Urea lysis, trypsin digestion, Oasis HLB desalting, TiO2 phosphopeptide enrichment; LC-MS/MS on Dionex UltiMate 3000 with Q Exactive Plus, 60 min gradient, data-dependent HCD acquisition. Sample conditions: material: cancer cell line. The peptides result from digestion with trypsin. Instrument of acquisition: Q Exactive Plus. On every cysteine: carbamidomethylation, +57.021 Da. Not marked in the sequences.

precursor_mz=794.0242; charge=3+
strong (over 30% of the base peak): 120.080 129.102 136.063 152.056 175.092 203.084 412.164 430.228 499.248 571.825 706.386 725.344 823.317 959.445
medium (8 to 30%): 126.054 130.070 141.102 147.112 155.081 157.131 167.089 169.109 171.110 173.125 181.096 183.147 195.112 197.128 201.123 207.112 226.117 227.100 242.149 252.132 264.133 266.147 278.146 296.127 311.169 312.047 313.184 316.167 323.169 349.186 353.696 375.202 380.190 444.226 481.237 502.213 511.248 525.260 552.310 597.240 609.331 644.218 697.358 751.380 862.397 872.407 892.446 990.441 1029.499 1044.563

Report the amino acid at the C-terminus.
Lysine, i.e. K.

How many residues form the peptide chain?
A total of 20 residues.

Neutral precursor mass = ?
Neutral mass = 3 × (m/z − 1.00728) = 2379.051 Da.

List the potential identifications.
MAIQVDKFNFESFPES[Phospho]PGEK
Estimated confidence: very strong, 99%

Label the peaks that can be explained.
* 725.344 = y7-H3PO4
* 120.080 = immonium F
* 430.228 = y4
* 203.084 = b2
* 823.317 = y7
* 129.102 = y1-H2O
* 175.092 = a2
* 412.164 = y7++
* 959.445 = y9-H3PO4
* 499.248 = y5-H3PO4
* 242.149 = int(IQ)
* 316.167 = b3
* 155.081 = int(PG)
* 872.407 = y8-H3PO4
* 130.070 = y2-NH3++
* 167.089 = y3++
* 313.184 = int(AIQ)
* 444.226 = b4
* 147.112 = y1
* 227.100 = int(PE)

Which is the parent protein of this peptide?
Trafficking protein particle complex subunit 9 (TRAPPC9, Q96Q05), residues 938 to 957.

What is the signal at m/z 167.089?
The peak at m/z 167.089 is assigned to y3++, which represents the last 3 residues (GEK), charge 2+.

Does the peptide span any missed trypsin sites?
Missed after K7; count 1.

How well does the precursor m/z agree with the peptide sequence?
Calculation gives m/z 794.0237, hence an error of +0.6 ppm.